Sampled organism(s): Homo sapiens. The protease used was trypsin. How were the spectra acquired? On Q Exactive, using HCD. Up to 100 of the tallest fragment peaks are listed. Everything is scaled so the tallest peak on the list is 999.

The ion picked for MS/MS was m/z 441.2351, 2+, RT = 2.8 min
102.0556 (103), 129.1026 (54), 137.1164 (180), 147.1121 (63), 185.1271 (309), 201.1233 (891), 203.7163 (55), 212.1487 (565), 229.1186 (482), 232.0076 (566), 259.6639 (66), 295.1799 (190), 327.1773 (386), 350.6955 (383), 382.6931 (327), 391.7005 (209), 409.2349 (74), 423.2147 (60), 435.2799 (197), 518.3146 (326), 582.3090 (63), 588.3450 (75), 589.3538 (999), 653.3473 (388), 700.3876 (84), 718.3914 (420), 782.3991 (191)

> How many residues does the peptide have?
The peptide has 7 residues.

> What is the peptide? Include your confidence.
VEAM[Oxidation]NK[Label:13C(6)15N(2)]R[Label:13C(6)15N(4)]
Probability: 99%

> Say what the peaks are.
102.0556 → Imm-E
185.1271 → y1
201.1233 → a2
229.1186 → b2
295.1799 → y5-CH4SO^2+
327.1773 → y5^2+
382.6931 → y6-H2O^2+
391.7005 → y6^2+
409.2349 → p-CH4SO^2+
435.2799 → y3
518.3146 → y4-CH4SO
582.3090 → y4
589.3538 → y5-CH4SO
653.3473 → y5
718.3914 → y6-CH4SO
782.3991 → y6

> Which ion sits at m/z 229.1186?
m/z 229.1186 is identified as b2, representing the first 2 residues (VE), charge 1+.